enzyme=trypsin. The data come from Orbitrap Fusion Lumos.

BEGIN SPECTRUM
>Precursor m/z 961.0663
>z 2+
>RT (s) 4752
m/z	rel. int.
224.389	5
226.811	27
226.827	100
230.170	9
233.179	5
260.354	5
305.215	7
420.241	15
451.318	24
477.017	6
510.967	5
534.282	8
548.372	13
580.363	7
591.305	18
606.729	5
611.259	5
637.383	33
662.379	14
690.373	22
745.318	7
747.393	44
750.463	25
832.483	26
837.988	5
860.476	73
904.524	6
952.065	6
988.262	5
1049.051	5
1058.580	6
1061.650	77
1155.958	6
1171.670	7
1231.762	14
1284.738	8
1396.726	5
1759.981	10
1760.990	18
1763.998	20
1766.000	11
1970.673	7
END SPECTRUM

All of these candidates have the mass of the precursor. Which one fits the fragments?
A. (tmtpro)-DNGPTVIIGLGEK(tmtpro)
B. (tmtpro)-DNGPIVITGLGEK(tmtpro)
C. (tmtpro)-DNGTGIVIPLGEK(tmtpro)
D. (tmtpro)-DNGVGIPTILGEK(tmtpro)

It's D: (tmtpro)-DNGVGIPTILGEK(tmtpro).

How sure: 0.99
Labelled peaks: intact tag = 305.215, b1 = 420.241, y1 = 451.318, b2 = 534.282, y2 = 580.363, b3 = 591.305, y3 = 637.383, a4 = 662.379, b4 = 690.373, b5 = 747.393, y4 = 750.463, a6 = 832.483, b6 = 860.476, precursor-H2O^2+ = 952.065, b8 = 1058.580, y7 = 1061.650, b9 = 1171.670, y9 = 1231.762, b10 = 1284.738